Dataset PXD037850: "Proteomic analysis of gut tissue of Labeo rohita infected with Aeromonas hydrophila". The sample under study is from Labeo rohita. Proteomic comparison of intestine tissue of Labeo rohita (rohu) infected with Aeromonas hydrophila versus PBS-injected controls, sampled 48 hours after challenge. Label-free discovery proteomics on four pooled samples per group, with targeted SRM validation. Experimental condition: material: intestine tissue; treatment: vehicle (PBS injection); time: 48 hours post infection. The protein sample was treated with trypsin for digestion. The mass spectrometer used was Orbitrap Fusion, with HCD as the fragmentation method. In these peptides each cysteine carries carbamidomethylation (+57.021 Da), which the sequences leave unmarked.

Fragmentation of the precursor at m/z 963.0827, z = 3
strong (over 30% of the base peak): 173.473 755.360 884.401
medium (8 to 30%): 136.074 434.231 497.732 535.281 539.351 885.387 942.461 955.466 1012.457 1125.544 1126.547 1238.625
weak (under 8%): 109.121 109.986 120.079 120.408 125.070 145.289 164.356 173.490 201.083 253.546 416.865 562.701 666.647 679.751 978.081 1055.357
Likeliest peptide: QNCFDDFQCAAEYLIQEGYTTASR (prob. 0.90)
Formula: C123H179N33O44S2
Calculated monoisotopic mass: 2886.2225 Da
Precursor error: +1.3 ppm
Share of listed intensity explained: 46%
Backbone bonds with an ion: 7 of 23
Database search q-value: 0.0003
Order taken from the database: Q1-Y13, G18-Y19, T21-R24
Peak identities: 434.231 = y4 | 535.281 = y5 | 755.360 = y7 | 884.401 = y8 | 1012.457 = y9 | 1125.544 = y10 | 1238.625 = y11 | 497.732 = y9-H2O++ | 201.083 = AE internal | 120.079 = imm(F) | 136.074 = imm(Y) | 1126.547 = y10 iso1